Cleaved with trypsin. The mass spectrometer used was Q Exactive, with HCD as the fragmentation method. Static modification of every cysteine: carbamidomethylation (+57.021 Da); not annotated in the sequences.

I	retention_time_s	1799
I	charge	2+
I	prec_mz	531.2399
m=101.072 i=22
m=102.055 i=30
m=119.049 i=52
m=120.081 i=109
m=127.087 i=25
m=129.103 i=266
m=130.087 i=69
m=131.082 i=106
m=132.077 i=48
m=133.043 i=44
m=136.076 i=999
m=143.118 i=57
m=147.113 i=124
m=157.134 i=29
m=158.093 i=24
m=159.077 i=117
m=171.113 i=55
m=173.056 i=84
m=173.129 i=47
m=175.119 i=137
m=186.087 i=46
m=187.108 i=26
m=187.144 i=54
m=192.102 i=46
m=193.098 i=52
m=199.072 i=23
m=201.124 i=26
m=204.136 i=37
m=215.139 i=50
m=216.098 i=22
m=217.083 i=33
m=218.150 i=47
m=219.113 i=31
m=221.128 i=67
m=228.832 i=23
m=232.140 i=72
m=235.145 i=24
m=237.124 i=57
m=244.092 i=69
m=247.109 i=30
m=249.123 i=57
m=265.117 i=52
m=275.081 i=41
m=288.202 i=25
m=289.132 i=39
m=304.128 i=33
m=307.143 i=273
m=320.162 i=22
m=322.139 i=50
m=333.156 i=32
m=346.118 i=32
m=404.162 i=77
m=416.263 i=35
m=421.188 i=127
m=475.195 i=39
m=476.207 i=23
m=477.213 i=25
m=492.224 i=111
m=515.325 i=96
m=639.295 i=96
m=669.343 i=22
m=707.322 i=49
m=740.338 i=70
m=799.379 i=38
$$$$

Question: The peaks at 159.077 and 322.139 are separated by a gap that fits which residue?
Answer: Gap of 163.062 observed, consistent with residue mass 163.063 for tyrosine (Y).

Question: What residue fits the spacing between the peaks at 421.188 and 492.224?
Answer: Here the gap is 71.036, a match for alanine (A) with its residue mass of 71.037.

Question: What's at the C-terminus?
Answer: Lysine (K).

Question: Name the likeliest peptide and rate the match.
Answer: TGYTFANCK - 0.99

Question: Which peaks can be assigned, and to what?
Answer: 147.11 is y1 +K | 307.14 is y2 +C | 421.19 is y3 +N | 492.22 is y4 +A | 639.30 is y5 +F | 740.34 is y6 +T | 159.08 is b2 +TG | 322.14 is b3 +Y | 129.10 is y1-18 | 130.09 is y1-17 | 289.13 is y2-18 | 404.16 is y3-17 | 475.20 is y4-17 | 304.13 is b3-18 | 131.08 is a2 | 158.09 is internal-AN-28 | 186.09 is internal-AN | 219.11 is internal-FA | 221.13 is internal-TF-28 | 237.12 is internal-YT-28 | 247.11 is internal-YT-18 | 249.12 is internal-TF | 265.12 is internal-YT | 275.08 is internal-NC | 320.16 is internal-TFA | 333.16 is internal-FAN | 346.12 is internal-ANC | 120.08 is imm F | 133.04 is imm C(cam) | 136.08 is imm Y

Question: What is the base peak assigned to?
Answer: The peak at m/z 136.076 is imm Y: the immonium ion of tyrosine.

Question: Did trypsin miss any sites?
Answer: None.